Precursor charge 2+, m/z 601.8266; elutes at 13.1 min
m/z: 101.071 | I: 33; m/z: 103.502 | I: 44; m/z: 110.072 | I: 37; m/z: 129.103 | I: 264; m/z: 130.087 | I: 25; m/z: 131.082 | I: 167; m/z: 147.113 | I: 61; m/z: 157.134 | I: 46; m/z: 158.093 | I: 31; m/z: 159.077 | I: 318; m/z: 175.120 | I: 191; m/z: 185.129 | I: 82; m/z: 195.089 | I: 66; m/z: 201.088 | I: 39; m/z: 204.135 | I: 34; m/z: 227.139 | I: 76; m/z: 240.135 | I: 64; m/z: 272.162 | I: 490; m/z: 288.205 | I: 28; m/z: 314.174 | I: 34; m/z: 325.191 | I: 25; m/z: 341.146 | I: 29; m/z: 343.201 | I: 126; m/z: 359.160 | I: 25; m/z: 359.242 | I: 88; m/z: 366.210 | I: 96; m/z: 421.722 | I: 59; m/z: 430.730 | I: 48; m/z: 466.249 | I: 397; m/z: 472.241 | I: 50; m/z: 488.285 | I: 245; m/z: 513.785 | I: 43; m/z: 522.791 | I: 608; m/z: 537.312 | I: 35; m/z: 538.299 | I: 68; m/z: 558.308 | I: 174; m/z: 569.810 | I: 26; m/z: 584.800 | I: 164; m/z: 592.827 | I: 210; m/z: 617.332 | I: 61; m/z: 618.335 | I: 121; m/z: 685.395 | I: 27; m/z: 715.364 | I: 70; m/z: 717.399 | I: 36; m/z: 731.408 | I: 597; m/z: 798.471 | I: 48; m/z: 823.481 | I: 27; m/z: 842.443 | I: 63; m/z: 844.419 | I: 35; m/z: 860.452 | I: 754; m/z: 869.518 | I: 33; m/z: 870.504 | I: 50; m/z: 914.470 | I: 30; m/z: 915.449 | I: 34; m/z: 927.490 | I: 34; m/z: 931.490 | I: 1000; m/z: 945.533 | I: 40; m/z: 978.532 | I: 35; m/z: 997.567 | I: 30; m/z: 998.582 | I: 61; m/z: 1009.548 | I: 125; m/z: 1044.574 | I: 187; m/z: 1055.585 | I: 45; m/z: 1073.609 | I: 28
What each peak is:
175.120,y1
288.205,y2
359.242,y3
488.285,y4
731.408,y6
366.210,y6++
860.452,y7
430.730,y7++
931.490,y8
466.249,y8++
1044.574,y9
522.791,y9++
558.308,y10++
159.077,b2
272.162,b3
343.201,b4
472.241,b5
715.364,b7
915.449,b9
158.093,y1-NH3
842.443,y7-H2O
421.722,y7-H2O++
914.470,y8-NH3
513.785,y9-H2O++
325.191,b4-H2O
131.082,a2
157.134,int(AL-CO)
185.129,int(AL)
201.088,int(AE)
314.174,int(LAE)
Proposed peptide: SALAEKDEALR
ID confidence: almost certain, 99%
Runners-up: none in contention
Calculated monoisotopic mass: 1201.6303 Da | Error: +7.0 ppm | Matched intensity: 74% | Bond coverage: 9 of 10 | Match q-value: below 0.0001

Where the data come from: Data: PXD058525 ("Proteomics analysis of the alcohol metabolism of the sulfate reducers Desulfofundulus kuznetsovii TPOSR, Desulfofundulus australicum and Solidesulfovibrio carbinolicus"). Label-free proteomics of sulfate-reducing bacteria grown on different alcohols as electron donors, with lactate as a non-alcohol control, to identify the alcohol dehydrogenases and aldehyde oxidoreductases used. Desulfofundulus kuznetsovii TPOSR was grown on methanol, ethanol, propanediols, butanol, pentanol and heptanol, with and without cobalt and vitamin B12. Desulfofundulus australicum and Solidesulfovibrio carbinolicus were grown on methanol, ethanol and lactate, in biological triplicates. Sample conditions: material: cells; genotype: wild type; treatment: electron donor: methanol; dose: 20 mM; medium: sulfate basal medium with cobalt and vitamin B12; time: mid-exponential phase. Protease for the digest: trypsin. Spectra were recorded on Orbitrap Exploris 480 using HCD fragmentation.